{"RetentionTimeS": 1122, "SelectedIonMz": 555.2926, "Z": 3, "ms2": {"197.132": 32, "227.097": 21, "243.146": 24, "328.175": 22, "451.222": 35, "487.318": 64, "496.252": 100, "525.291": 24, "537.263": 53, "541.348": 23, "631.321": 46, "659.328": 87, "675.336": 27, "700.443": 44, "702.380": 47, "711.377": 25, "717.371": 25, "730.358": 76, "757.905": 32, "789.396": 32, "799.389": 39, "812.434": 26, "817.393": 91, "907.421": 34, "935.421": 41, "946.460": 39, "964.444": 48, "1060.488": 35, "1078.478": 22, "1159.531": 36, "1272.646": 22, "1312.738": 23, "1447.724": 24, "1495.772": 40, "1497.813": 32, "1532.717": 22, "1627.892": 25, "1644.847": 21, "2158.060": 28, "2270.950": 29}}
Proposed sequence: EIDRYASENVNKLL, 0.90
Modifications: none | Calculated monoisotopic mass: 1662.8577 Da | Share of listed intensity explained: 54% | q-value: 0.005 | Observed mass: 1662.856 Da
Interpreted peaks: y4 487.32, y6 700.44, y12++ 711.38, b8 964.44, b9 1078.48, b13 1532.72, y7-NH3 812.43, y12-H2O++ 702.38, b4-H2O 496.25, b5-H2O 659.33, b6-H2O 730.36, b7-H2O 817.39, b8-H2O 946.46, b9-H2O 1060.49, b10-H2O 1159.53, b13-H2O++ 757.91, NK internal 243.15

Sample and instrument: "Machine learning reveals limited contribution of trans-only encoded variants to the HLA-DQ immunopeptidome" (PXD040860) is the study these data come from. Organism: Homo sapiens. Conditions of this sample: run type: fraction series; strain: IHW09093; material: HLA-homozygous B lymphoblastoid cells; medium: RPMI with 15% fetal bovine serum and sodium pyruvate; extract: HLA-DQ-bound peptides (SPVL3 antibody affinity eluate); fraction: RP-HPLC fraction 21. The samples were not digested with a protease. Data were collected on TripleTOF 5600.